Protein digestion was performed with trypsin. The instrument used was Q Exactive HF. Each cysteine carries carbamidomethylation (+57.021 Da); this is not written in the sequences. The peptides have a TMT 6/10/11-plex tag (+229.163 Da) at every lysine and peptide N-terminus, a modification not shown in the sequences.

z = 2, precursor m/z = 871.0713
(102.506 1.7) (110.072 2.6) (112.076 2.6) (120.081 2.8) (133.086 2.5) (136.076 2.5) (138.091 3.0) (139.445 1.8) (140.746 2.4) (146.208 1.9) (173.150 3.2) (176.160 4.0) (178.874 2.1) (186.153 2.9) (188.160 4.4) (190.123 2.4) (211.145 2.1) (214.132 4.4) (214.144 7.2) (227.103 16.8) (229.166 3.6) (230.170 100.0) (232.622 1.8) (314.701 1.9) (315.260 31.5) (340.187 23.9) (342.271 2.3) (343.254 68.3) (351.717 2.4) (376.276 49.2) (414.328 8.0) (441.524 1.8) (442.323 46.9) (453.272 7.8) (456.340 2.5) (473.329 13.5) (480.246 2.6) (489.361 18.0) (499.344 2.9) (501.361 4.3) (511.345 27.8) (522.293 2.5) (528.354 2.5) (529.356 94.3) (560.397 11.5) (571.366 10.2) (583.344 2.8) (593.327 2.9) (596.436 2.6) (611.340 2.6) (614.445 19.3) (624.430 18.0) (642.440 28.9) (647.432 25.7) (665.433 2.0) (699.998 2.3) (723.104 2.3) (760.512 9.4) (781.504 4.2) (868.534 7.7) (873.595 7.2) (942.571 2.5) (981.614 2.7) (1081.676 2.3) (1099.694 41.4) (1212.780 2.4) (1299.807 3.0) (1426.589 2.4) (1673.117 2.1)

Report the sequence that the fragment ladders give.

Precursor m/z 871.0713 at 2+ works out to 1740.128 Da neutral mass.

y series, C-terminal end first, starting from the mass of water plus a proton (19.018):
y1 376.276: +357.258 = K(+229.16)
y2 489.361: +113.085 = L/I
y3 560.397: +71.036 = A
y4 647.432: +87.035 = S
y5 760.512: +113.080 = L/I
y6 873.595: +113.083 = L/I
y8 1099.694: +226.099 = perhaps E + P (order unknown)
y9 1212.780: +113.086 = L/I
y10 1299.807: +87.027 = S
Difference between MH+ and the last y ion: 441.33 = perhaps L/I + V, after taking off the terminal +229.16 (order unknown)

Take a proton (1.007) as the start and read the b series from the N-terminus:
b1 343.254: +342.247 = L/I with the terminal +229.16
b2 442.323: +99.069 = V
b3 529.356: +87.033 = S
b4 642.440: +113.084 = L/I
b6 868.534: +226.094 = perhaps E + P (order unknown)
b7 981.614: +113.080 = L/I

Putting the steps together: LVSL(226.094 Da)LLSALK. This is not a full sequence. Each L may be isoleucine.

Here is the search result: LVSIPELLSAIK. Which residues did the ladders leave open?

- PE: calculated 226.095, observed 226.094
Whole peptide: calculated 1740.117 Da, measured 1740.128.

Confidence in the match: almost certain
Fragment ions: y1 376.276; y2 489.361; y3 560.397; y4 647.432; y5 760.512; y6 873.595; y8 1099.694; y9 1212.780; y10 1299.807; b1 343.254; b2 442.323; b3 529.356; b4 642.440; b6 868.534; b7 981.614; y8-H2O 1081.676; b3-H2O 511.345; b4-H2O 624.430; a1 315.260; a2 414.328; a3 501.361; a4 614.445; internal-IP 211.145; internal-PE 227.103; internal-IPE 340.187; internal-IPEL 453.272; internal-PELLSA 611.340; intact tag 230.170